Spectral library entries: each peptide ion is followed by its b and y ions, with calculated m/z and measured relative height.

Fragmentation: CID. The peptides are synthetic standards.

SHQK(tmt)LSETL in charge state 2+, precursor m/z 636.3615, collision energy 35
ion at 225.0982, 240 = b2
ion at 233.1496, 50 = y2
ion at 353.1568, 80 = b3
ion at 355.7110, 100 = b4^2+
ion at 362.1922, 10 = y3
ion at 412.2530, 480 = b5^2+
ion at 449.2242, 30 = y4
ion at 455.7690, 230 = b6^2+
ion at 460.2867, 30 = y6^2+
ion at 520.2903, 699 = b7^2+
ion at 524.3160, 70 = y7^2+
ion at 562.3083, 719 = y5
ion at 570.8141, 999 = b8^2+
ion at 592.8455, 440 = y8^2+
ion at 710.4147, 190 = b4
ion at 823.4988, 170 = b5
ion at 910.5308, 110 = b6
ion at 919.5662, 190 = y6
ion at 1039.5734, 50 = b7
ion at 1047.6248, 290 = y7

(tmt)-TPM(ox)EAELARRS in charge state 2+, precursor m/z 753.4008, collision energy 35
ion at 331.2179, 40 = b1
ion at 401.7301, 20 = y7^2+
ion at 489.2892, 20 = y4
ion at 575.3060, 20 = b3
ion at 588.2955, 90 = y10^2+
ion at 602.3733, 110 = y5
ion at 622.8290, 80 = b9^2+
ion at 700.8795, 999 = b10^2+
ion at 704.3486, 220 = b4
ion at 731.4158, 989 = y6
ion at 802.4530, 110 = y7
ion at 904.4283, 100 = b6
ion at 931.4955, 20 = y8
ion at 1088.5496, 20 = b8
ion at 1175.5837, 50 = y10
ion at 1244.6506, 20 = b9

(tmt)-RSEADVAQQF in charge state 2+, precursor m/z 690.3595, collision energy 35
ion at 294.1448, 50 = y2
ion at 386.2713, 40 = b1
ion at 394.7086, 340 = b5^2+
ion at 422.2034, 40 = y3
ion at 444.2429, 80 = b6^2+
ion at 473.3033, 30 = b2
ion at 479.7614, 100 = b7^2+
ion at 493.2405, 40 = y4
ion at 543.7907, 380 = b8^2+
ion at 592.3090, 90 = y5
ion at 602.3459, 70 = b3
ion at 607.8200, 999 = b9^2+
ion at 673.3831, 350 = b4
ion at 707.3359, 10 = y6
ion at 778.3730, 10 = y7
ion at 788.4100, 440 = b5
ion at 887.4784, 130 = b6
ion at 958.5155, 180 = b7
ion at 1086.5741, 280 = b8
ion at 1214.6327, 20 = b9

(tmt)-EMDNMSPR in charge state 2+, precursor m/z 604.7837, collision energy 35
ion at 175.1190, 116 = y1
ion at 245.6257, 72 = y4^2+
ion at 272.1717, 348 = y2
ion at 359.2037, 680 = y3
ion at 490.2442, 912 = y4
ion at 719.3232, 594 = b4
ion at 850.3636, 825 = b5
ion at 937.3957, 999 = b6
ion at 1034.4485, 203 = b7

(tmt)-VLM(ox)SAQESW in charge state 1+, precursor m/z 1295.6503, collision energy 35
ion at 442.3227, 170 = b2
ion at 549.2303, 10 = y4
ion at 589.3581, 130 = b3
ion at 676.3901, 140 = b4
ion at 707.2995, 10 = y6
ion at 747.4272, 240 = b5
ion at 854.3349, 20 = y7
ion at 875.4858, 370 = b6
ion at 967.4189, 100 = y8
ion at 1004.5284, 999 = b7
ion at 1091.5604, 999 = b8

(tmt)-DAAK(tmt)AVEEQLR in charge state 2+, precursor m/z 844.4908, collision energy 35
ion at 345.1971, 91 = b1
ion at 416.2343, 76 = b2
ion at 487.2714, 15 = b3
ion at 507.8210, 15 = b6^2+
ion at 545.3042, 136 = y4
ion at 572.3423, 76 = b7^2+
ion at 601.3588, 30 = y8^2+
ion at 636.8773, 45 = y9^2+
ion at 672.3959, 999 = y10^2+
ion at 674.3468, 45 = y5
ion at 700.8929, 136 = b9^2+
ion at 757.4349, 121 = b10^2+
ion at 773.4152, 61 = y6
ion at 915.5664, 45 = b5
ion at 1014.6348, 45 = b6
ion at 1143.6774, 121 = b7
ion at 1201.7102, 30 = y8
ion at 1272.7200, 91 = b8
ion at 1343.7844, 61 = y10
ion at 1400.7786, 30 = b9
ion at 1513.8627, 45 = b10

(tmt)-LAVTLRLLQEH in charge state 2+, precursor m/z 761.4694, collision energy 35
ion at 285.1194, 26 = y2
ion at 343.2543, 131 = b1
ion at 414.2914, 131 = b2
ion at 442.3000, 79 = b6^2+
ion at 498.8420, 500 = b7^2+
ion at 505.2931, 131 = y8^2+
ion at 513.3598, 131 = b3
ion at 526.2620, 26 = y4
ion at 554.8273, 26 = y9^2+
ion at 614.4075, 105 = b4
ion at 619.4133, 210 = b9^2+
ion at 639.3461, 105 = y5
ion at 683.9346, 999 = b10^2+
ion at 727.4915, 184 = b5
ion at 795.4471, 53 = y6
ion at 883.5927, 53 = b6
ion at 908.5312, 53 = y7
ion at 996.6767, 53 = b7
ion at 1009.5789, 131 = y8
ion at 1108.6473, 131 = y9
ion at 1109.7607, 158 = b8
ion at 1179.6844, 184 = y10
ion at 1237.8193, 79 = b9
ion at 1366.8619, 394 = b10

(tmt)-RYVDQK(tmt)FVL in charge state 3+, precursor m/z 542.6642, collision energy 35
ion at 193.6393, 10 = b1^2+
ion at 231.1703, 20 = y2
ion at 275.1710, 20 = b2^2+
ion at 324.7052, 30 = b3^2+
ion at 382.2186, 999 = b4^2+
ion at 446.2479, 20 = b5^2+
ion at 489.7947, 410 = y6^2+
ion at 620.8606, 10 = y8^2+
ion at 624.8769, 60 = b6^2+
ion at 648.4031, 10 = b3
ion at 698.4111, 120 = b7^2+
ion at 735.4966, 270 = y4
ion at 747.9453, 60 = b8^2+
ion at 763.4300, 50 = b4
ion at 863.5552, 220 = y5

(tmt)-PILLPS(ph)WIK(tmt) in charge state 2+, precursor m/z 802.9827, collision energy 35
ion at 376.2757, 220 = y1
ion at 440.3070, 130 = b2
ion at 489.3598, 80 = y2
ion at 526.7908, 10 = y6^2+
ion at 553.3911, 340 = b3
ion at 583.3328, 30 = y7^2+
ion at 639.8749, 40 = y8^2+
ion at 666.4752, 999 = b4
ion at 675.4391, 280 = y3
ion at 763.5280, 629 = b5
ion at 842.4375, 270 = y4
ion at 930.5263, 20 = b6
ion at 939.4902, 220 = y5
ion at 1052.5743, 50 = y6
ion at 1165.6583, 50 = y7
ion at 1229.6897, 70 = b8
ion at 1278.7424, 40 = y8

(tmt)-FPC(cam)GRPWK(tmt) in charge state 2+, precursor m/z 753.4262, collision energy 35
ion at 376.2757, 200 = y1
ion at 377.2386, 290 = b1
ion at 472.7523, 20 = b6^2+
ion at 474.2914, 10 = b2
ion at 565.3105, 150 = y7^2+
ion at 565.7920, 30 = b7^2+
ion at 634.3220, 50 = b3
ion at 659.4078, 200 = y3
ion at 691.3435, 20 = b4
ion at 815.5089, 20 = y4
ion at 847.4446, 100 = b5
ion at 872.5304, 50 = y5
ion at 1032.5610, 30 = y6
ion at 1129.6138, 999 = y7
ion at 1130.5767, 200 = b7

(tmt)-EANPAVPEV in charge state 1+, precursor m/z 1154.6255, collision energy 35
ion at 359.2128, 10 = b1
ion at 430.2499, 20 = b2
ion at 544.2928, 130 = b3
ion at 641.3456, 40 = b4
ion at 712.3827, 320 = b5
ion at 811.4511, 999 = b6
ion at 1037.5465, 50 = b8

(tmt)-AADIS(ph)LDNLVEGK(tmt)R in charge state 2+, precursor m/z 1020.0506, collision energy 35
ion at 301.2073, 40 = b1
ion at 372.2444, 60 = b2
ion at 487.2714, 739 = b3
ion at 522.8218, 40 = y7^2+
ion at 532.3768, 20 = y2
ion at 589.3983, 450 = y3
ion at 600.3555, 200 = b4
ion at 636.8773, 210 = y9^2+
ion at 718.4409, 300 = y4
ion at 720.3765, 30 = y10^2+
ion at 767.3538, 20 = b5
ion at 776.9185, 140 = y11^2+
ion at 817.5093, 120 = y5
ion at 834.4320, 50 = y12^2+
ion at 869.9506, 60 = y13^2+
ion at 880.4379, 80 = b6
ion at 930.5934, 150 = y6
ion at 932.9948, 110 = b13^2+
ion at 995.4648, 509 = b7
ion at 1044.6364, 999 = y7
ion at 1109.5077, 10 = b8
ion at 1159.6632, 140 = y8
ion at 1222.5918, 40 = b9
ion at 1272.7473, 200 = y9
ion at 1321.6602, 60 = b10
ion at 1439.7457, 60 = y10
ion at 1450.7028, 90 = b11
ion at 1507.7242, 10 = b12
ion at 1552.8297, 180 = y11
ion at 1667.8567, 10 = y12